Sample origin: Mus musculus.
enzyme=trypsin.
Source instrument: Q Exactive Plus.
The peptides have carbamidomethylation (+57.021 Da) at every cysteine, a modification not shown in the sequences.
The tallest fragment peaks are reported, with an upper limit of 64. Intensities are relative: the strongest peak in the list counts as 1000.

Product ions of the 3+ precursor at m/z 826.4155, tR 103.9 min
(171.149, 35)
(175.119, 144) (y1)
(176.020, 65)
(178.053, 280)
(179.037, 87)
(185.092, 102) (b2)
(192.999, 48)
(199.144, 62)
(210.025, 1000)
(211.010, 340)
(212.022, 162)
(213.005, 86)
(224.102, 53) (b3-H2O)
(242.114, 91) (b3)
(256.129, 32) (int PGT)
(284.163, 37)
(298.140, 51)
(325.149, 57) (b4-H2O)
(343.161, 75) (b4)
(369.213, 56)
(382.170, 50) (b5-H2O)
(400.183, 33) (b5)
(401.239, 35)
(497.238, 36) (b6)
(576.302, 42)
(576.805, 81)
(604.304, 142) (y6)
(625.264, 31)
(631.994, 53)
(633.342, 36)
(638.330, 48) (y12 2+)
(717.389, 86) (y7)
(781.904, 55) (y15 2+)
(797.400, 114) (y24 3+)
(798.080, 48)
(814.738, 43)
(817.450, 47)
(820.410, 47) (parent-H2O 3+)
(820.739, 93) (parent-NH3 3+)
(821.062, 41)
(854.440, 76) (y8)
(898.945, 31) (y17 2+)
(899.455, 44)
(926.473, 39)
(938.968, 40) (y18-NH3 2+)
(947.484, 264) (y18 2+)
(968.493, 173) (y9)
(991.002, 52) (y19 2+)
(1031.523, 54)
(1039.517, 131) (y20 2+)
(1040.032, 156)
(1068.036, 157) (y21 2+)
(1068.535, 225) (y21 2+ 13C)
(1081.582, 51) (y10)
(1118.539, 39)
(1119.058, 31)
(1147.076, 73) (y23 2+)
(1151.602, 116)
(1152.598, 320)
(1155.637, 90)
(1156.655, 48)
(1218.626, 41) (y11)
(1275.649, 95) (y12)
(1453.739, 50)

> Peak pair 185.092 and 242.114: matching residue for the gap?
The observed gap, 57.022, agrees with the residue mass of glycine (G), 57.021.

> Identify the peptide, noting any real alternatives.
SPGTGPSPFSSSLGHINHLGGSLDR - fairly confident, 90%